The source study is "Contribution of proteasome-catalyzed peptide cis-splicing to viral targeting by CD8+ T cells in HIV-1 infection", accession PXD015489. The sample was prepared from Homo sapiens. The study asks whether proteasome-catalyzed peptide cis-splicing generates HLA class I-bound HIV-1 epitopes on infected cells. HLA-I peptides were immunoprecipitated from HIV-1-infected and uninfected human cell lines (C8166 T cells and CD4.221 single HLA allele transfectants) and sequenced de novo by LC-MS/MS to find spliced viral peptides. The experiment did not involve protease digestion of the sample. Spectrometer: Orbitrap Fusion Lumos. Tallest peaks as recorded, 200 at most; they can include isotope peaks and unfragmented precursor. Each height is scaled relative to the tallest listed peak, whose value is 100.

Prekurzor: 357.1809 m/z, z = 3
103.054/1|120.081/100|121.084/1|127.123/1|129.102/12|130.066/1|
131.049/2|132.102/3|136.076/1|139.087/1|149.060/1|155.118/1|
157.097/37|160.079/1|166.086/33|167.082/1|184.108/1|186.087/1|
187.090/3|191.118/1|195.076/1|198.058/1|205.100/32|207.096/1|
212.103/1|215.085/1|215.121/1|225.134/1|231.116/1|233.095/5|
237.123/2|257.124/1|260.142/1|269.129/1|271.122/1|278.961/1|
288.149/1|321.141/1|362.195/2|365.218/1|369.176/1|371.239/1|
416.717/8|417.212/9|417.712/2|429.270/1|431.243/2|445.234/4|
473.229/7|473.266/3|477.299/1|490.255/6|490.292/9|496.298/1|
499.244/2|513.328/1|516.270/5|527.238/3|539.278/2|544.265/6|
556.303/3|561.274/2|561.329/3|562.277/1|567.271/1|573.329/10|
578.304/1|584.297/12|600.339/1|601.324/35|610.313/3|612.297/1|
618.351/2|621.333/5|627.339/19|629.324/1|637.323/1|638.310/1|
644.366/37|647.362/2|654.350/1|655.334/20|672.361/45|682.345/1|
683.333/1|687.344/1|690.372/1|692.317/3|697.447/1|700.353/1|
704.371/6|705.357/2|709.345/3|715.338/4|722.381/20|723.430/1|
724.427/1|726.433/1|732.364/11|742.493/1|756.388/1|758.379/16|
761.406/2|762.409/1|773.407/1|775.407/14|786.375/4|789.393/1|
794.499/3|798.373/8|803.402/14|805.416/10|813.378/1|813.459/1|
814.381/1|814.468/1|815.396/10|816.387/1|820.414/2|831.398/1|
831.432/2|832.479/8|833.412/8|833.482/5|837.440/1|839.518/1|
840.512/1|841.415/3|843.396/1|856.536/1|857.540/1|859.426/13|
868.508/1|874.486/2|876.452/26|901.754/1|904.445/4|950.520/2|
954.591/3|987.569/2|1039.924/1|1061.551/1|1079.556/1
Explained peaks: 166.09: y1 +F, 237.12: y2 +A, 578.30: y5 +RGQ, 709.35: y6 +M, 837.44: y7 +K, 233.10: b2 +TM, 705.36: b6, 833.41: b7 +Q, 417.21: b7 2+, 904.45: b8 +A, 561.27: y5-NH3, 692.32: y6-NH3, 820.41: y7-NH3, 215.09: b2-H2O, 687.34: b6-H2O, 815.40: b7-H2O, 816.39: b7-NH3, 205.10: a2, 805.42: a7, 876.45: a8, 257.12: int(GQA), 473.23: int(MRGQ), 473.27: int(KMRG), 120.08: imm F, 121.08: imm F isotope, 417.71: b7 2+ isotope, 562.28: y5-NH3 isotope
Assignment: TMKMRGQAF [99%]
Molecular formula: C45H76N14O12S2 | Calculated monoisotopic mass: 1068.5209 Da | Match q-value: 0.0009 | Species: Homo sapiens | Order not fixed by the main ion series: T1-M2, R5-G6